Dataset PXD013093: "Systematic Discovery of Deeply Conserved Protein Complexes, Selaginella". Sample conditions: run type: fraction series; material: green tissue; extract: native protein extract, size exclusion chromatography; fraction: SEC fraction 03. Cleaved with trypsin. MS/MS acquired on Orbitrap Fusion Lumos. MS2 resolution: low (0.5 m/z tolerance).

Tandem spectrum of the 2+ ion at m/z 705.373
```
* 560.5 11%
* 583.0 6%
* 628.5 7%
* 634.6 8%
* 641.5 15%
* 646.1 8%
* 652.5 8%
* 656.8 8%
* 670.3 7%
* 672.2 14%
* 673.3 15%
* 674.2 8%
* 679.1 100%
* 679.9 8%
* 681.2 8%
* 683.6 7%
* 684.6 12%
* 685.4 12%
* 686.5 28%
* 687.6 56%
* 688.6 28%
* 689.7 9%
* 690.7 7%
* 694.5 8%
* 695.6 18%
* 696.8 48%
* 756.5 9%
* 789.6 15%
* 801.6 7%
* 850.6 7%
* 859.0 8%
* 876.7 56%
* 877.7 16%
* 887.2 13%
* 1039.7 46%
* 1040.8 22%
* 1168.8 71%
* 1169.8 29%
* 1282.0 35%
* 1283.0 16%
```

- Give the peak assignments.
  {"560.5": "y5", "789.6": "y7", "876.7": "y8", "1039.7": "y9", "1168.8": "y10", "1282.0": "y11", "641.5": "y11++", "850.6": "b7", "694.5": "a6", "696.8": "parent-H2O++", "877.7": "y8 iso1", "1040.8": "y9 iso1", "1169.8": "y10 iso1", "1283.0": "y11 iso1"}

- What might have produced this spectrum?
  #1 KIEYSTQLNASR, 0.99

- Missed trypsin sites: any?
  1 left uncut: after K1.

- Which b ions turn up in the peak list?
  b7.